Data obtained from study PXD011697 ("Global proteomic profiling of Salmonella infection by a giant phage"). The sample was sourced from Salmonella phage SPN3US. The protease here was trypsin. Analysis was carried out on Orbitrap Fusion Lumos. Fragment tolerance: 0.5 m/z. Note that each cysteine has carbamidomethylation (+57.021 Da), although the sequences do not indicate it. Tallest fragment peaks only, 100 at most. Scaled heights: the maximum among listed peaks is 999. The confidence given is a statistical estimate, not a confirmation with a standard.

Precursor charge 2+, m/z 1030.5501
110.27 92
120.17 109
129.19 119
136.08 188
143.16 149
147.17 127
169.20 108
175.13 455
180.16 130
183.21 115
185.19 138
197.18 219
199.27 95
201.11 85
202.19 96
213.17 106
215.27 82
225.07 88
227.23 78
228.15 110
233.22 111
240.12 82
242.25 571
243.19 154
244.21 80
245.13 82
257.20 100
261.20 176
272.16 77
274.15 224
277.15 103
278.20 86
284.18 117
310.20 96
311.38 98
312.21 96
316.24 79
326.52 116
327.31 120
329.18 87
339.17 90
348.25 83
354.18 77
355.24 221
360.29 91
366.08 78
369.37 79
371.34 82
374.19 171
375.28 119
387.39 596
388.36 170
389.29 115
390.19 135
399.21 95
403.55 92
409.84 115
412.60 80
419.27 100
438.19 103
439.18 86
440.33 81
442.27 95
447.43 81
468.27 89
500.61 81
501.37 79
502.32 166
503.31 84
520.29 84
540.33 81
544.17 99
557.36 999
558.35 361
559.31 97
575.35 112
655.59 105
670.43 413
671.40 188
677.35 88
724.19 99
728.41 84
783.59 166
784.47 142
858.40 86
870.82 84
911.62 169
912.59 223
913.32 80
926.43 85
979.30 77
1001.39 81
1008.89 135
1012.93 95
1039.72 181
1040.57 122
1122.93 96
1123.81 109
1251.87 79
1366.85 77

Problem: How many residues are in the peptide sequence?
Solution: Peptide length = 18 residues.

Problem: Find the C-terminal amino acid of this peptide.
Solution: Residue: arginine (R).

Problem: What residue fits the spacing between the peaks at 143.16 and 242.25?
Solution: For a gap of 99.09, the match is valine (V), with residue mass 99.07.

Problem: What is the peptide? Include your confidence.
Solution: AAVLM(+15.99)EDQM(+15.99)QQLIGLLVR (99%)

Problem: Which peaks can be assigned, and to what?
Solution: 175.13 y1, 274.15 y2, 387.39 y3, 557.36 y5, 670.43 y6, 783.59 y7, 911.62 y8, 1039.72 y9, 143.16 b2, 242.25 b3, 355.24 b4, 502.32 b5, 257.20 y2-17, 369.37 y3-18, 540.33 y5-17, 728.41 b7-18, 327.31 a4, 388.36 y3 iso1, 558.35 y5 iso1, 671.40 y6 iso1, 1040.57 y9 iso1

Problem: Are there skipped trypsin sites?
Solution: No site was missed.

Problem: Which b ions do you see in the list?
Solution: b2, b3, b4 and b5.

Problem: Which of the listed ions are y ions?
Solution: y1, y2, y3, y5, y6, y7, y8 and y9.